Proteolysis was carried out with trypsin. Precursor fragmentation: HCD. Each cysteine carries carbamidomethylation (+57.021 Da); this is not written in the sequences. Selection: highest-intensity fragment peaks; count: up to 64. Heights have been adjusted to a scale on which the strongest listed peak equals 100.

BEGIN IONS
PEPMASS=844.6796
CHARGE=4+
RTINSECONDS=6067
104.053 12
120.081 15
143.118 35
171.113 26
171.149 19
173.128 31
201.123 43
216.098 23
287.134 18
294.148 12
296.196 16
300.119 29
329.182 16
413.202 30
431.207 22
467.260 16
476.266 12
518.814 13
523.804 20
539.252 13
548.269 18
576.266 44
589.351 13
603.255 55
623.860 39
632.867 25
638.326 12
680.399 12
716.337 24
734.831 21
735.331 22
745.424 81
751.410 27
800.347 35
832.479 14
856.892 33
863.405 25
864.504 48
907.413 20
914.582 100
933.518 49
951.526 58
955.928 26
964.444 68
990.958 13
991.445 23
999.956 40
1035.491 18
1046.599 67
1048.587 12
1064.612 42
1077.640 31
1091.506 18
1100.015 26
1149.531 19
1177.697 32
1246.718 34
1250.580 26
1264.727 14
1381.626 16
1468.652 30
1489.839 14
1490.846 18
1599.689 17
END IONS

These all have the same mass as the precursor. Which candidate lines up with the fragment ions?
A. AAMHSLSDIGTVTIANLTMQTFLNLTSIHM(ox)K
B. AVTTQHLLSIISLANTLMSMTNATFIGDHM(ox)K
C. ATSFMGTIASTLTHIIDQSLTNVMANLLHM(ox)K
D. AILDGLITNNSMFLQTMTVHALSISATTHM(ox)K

B, peptide AVTTQHLLSIISLANTLMSMTNATFIGDHM(ox)K.

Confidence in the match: 99%
Explained peaks:
| m/z | ion |
|---|---|
| 104.053 | immonium M |
| 120.081 | immonium F |
| 143.118 | a2 |
| 171.113 | b2 |
| 173.128 | VT-CO internal |
| 201.123 | VT internal |
| 216.098 | NT internal |
| 287.134 | ANT internal |
| 294.148 | y2 |
| 329.182 | NTL internal |
| 431.207 | y3 |
| 467.260 | b9-H2O^2 |
| 476.266 | b9^2 |
| 523.804 | b10-H2O^2 |
| 589.351 | b11^2 |
| 603.255 | y5 |
| 623.860 | b12-H2O^2 |
| 632.867 | b12^2 |
| 638.326 | b6 |
| 680.399 | b13-H2O^2 |
| 716.337 | y6 |
| 734.831 | y13^2 |
| 735.331 | y13^2+i |
| 751.410 | b7 |
| 800.347 | y14^2 |
| 832.479 | b16^2 |
| 856.892 | y15^2 |
| 863.405 | y7 |
| 907.413 | y16^2 |
| 933.518 | b9-H2O |
| 951.526 | b9 |
| 955.928 | y17-NH3^2 |
| 964.444 | y8 |
| 990.958 | y18-H2O^2 |
| 991.445 | y18-NH3^2 |
| 999.956 | y18^2 |
| 1035.491 | y9 |
| 1046.599 | b10-H2O |
| 1064.612 | b10 |
| 1091.506 | y20-NH3^2 |
| 1100.015 | y20^2 |
| 1149.531 | y10 |
| 1177.697 | b11 |
| 1246.718 | b12-H2O |
| 1250.580 | y11 |
| 1264.727 | b12 |
| 1381.626 | y12 |
| 1468.652 | y13 |
| 1599.689 | y14 |